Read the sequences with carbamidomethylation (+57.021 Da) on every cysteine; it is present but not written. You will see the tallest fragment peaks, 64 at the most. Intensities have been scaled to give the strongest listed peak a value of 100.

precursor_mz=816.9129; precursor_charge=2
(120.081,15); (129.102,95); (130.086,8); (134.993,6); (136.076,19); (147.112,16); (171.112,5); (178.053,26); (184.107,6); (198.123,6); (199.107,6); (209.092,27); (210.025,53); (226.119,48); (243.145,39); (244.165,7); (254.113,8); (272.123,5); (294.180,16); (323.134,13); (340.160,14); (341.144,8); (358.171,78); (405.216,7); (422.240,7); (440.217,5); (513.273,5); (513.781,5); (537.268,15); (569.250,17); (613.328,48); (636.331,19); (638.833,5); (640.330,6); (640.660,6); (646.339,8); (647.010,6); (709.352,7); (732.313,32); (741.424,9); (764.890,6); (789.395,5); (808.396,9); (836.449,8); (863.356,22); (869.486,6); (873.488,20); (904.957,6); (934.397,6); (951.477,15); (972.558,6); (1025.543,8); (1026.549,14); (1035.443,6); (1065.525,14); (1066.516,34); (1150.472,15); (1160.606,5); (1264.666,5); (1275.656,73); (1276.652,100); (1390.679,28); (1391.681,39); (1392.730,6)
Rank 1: NKDPLNDTVVDQFK
Reliability: near certain
Other candidates: none in contention
Chemical formula: C71H113N19O25 | Bond coverage: 10 of 13 | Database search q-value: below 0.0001 | Observed mass: 1631.811 Da
Peaks accounted for: 1276.652 y11 isotope, 129.102 y1-H2O, 358.171 b3, 1275.656 y11, 226.119 b2-NH3, 243.145 b2, 1391.681 y12 isotope, 1390.679 y12, 636.331 y5, 294.180 y2, 147.112 y1, 951.477 y8, 120.081 immonium F, 537.268 y4, 340.160 b3-H2O, 1065.525 y9, 808.396 p-NH3^2, 341.144 b3-NH3, 836.449 y7, 130.086 y1-NH3, 405.216 y3-NH3, 422.240 y3, 640.330 internal PLNDTV

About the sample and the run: This sample is of Drosophila melanogaster origin. Sample details: material: whole larvae lysate; extract: anti-Myc immunoprecipitation. Digestion of the proteins employed trypsin. Which instrument? Q Exactive.